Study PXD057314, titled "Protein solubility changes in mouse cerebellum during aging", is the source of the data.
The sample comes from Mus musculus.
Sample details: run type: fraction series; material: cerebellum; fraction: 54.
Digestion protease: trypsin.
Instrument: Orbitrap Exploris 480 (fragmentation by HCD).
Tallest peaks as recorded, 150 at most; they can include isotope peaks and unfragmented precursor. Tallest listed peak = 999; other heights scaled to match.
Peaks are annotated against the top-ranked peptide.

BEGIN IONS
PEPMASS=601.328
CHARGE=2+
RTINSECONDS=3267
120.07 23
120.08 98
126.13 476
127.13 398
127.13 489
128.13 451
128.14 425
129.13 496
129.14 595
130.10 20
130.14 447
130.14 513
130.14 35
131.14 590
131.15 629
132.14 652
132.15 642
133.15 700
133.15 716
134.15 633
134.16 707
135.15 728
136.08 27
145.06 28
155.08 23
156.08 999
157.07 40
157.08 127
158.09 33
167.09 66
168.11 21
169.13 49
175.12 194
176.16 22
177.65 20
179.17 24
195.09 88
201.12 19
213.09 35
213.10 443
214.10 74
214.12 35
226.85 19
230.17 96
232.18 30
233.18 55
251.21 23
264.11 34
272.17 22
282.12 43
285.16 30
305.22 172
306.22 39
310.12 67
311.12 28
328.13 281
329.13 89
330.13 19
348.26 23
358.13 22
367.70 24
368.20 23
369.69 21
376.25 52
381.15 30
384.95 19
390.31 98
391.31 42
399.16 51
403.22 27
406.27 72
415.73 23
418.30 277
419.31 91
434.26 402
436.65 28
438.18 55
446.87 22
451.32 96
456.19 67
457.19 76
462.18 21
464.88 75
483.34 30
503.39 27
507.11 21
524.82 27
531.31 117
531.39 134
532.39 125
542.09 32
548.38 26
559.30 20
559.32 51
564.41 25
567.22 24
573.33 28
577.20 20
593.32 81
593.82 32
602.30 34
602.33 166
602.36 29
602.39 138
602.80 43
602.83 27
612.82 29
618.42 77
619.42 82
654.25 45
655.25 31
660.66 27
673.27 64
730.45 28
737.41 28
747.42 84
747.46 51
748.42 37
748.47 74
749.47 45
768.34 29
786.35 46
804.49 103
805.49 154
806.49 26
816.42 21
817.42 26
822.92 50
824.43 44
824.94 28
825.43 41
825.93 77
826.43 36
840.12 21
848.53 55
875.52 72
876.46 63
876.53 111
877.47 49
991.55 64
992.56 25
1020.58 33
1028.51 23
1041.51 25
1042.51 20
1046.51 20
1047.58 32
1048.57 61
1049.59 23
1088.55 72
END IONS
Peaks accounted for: 156.08 -> y1, 213.10 -> y2, 418.30 -> b1, 531.39 -> b2, 618.42 -> b3, 747.46 -> b4, 804.49 -> b5, 875.52 -> b6, 195.09 -> y2-H2O, 310.12 -> y3-NH3, 381.15 -> y4-NH3, 438.18 -> y5-NH3, 567.22 -> y6-NH3, 654.25 -> y7-NH3, 390.31 -> a1, 503.39 -> a2, 305.22 -> intact tag, 126.13 -> reporter ion, 127.13 -> reporter ion, 127.13 -> reporter ion, 128.13 -> reporter ion, 128.14 -> reporter ion, 129.13 -> reporter ion, 129.14 -> reporter ion, 130.14 -> reporter ion, 130.14 -> reporter ion, 130.14 -> reporter ion, 131.14 -> reporter ion, 131.15 -> reporter ion, 132.14 -> reporter ion, 132.15 -> reporter ion, 133.15 -> reporter ion, 133.15 -> reporter ion, 134.15 -> reporter ion, 134.16 -> reporter ion, 135.15 -> reporter ion, 157.08 -> y1 isotope, 214.10 -> y2 isotope, 306.22 -> intact tag isotope, 311.12 -> y3-NH3 isotope, 391.31 -> a1 isotope, 419.31 -> b1 isotope, 655.25 -> y7-NH3 isotope
Putative IDs:
1) (+304.21)-ILSEGANGH (prob. 0.90)
Formula: C45[13C]7H85N13[15N]2O17
Calculated mass: 1200.6423 Da
Matched intensity: 71%
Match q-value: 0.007
Taxon: Mus musculus
Observed mass: 1200.641 Da
Order not fixed by the main ion series: none